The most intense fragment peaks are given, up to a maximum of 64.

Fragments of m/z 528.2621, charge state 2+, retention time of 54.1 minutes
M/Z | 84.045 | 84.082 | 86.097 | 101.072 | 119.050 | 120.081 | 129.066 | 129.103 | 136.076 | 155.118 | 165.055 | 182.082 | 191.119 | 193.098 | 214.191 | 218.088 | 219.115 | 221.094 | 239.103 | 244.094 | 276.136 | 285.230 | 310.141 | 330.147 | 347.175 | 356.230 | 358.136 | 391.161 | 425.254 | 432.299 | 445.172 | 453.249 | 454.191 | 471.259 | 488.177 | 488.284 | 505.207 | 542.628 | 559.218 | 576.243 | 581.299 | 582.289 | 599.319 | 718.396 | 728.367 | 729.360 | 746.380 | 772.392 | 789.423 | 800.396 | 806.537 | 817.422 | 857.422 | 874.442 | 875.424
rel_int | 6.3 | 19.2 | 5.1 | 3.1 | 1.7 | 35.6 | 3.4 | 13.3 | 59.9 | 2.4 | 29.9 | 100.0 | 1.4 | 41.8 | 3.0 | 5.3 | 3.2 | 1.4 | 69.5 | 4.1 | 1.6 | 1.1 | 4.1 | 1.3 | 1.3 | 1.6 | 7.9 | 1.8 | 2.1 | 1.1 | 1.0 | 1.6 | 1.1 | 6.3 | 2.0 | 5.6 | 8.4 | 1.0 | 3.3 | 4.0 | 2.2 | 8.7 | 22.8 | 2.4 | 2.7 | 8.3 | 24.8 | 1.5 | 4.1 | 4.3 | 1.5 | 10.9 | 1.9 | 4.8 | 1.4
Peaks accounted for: 182.08 [y1+ +Y], 239.10 [y2+ +G], 310.14 [y3+ +A], 356.23 [b3+ +KIN], 471.26 [b4+ +D], 599.32 [b5+ +Q], 746.38 [b6+ +F], 817.42 [b7+ +A], 874.44 [b8+ +G], 221.09 [y2-H2O+], 453.25 [b4-H2O+], 581.30 [b5-H2O+], 582.29 [b5-NH3+], 728.37 [b6-H2O+], 729.36 [b6-NH3+], 800.40 [b7-NH3+], 857.42 [b8-NH3+], 214.19 [a2+], 789.42 [a7+], 129.07 [int. AG], 191.12 [int. FA-CO], 219.12 [int. FA], 244.09 [int. DQ], 276.14 [int. QF], 347.18 [int. QFA], 358.14 [int. NDQ], 391.16 [int. DQF], 505.21 [int. NDQF], 84.05 [Imm-Q-NH3], 84.08 [Imm-K-NH3], 86.10 [Imm-L/I], 101.07 [Imm-Q], 120.08 [Imm-F], 136.08 [Imm-Y]
Candidates, best first:
* KINDQFAGY 99%
Theoretical neutral mass: 1054.5084 Da
Mass error: +1.2 ppm
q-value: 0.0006
Source protein: Ubiquitin carboxyl-terminal hydrolase 8 (USP8, P40818)
Taxon: Homo sapiens

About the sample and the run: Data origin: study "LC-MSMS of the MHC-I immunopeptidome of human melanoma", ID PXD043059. This one is from Homo sapiens. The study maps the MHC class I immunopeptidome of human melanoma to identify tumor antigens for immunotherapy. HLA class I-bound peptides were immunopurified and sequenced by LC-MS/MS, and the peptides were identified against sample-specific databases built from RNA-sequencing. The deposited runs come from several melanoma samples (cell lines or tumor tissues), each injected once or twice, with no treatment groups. Recorded for this sample: extract: MHC class I immunoprecipitated peptides. Digestion enzyme: none used. Note that the instrument was orbitrap.